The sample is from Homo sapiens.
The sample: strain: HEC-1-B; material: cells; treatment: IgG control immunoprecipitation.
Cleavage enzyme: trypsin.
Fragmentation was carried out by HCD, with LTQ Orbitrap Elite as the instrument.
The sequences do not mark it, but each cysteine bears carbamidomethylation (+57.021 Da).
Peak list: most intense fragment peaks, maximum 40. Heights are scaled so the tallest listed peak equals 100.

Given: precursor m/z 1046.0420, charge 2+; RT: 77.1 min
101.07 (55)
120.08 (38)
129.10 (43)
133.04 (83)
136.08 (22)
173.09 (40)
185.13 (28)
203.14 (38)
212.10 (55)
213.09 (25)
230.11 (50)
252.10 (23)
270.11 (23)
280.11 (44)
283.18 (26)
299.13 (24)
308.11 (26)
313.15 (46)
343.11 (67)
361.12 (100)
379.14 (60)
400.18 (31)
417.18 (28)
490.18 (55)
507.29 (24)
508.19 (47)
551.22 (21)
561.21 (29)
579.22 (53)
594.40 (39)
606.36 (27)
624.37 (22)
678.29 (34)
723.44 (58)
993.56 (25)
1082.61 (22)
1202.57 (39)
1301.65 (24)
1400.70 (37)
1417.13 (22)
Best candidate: EACFAVEGPKLVVSTQTALA, probability 0.90
PTMs: only the fixed ones
Theoretical neutral mass: 2090.0718 Da
Mass error: -1.1 ppm
Matched intensity: 56%
Backbone bonds with an ion: 8 of 19
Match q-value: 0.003
Protein's organism: Bos taurus
Interpreted peaks:
* 101.07 = imm Q
* 120.08 = imm F
* 133.04 = imm C(cam)
* 173.09 = a2
* 185.13 = y2-H2O
* 203.14 = y2
* 283.18 = int GPK
* 343.11 = b3-H2O
* 361.12 = b3
* 379.14 = int ACF
* 490.18 = b4-H2O
* 508.19 = b4
* 551.22 = a5
* 561.21 = b5-H2O
* 579.22 = b5
* 678.29 = b6
* 1202.57 = b11
* 1301.65 = b12
* 1400.70 = b13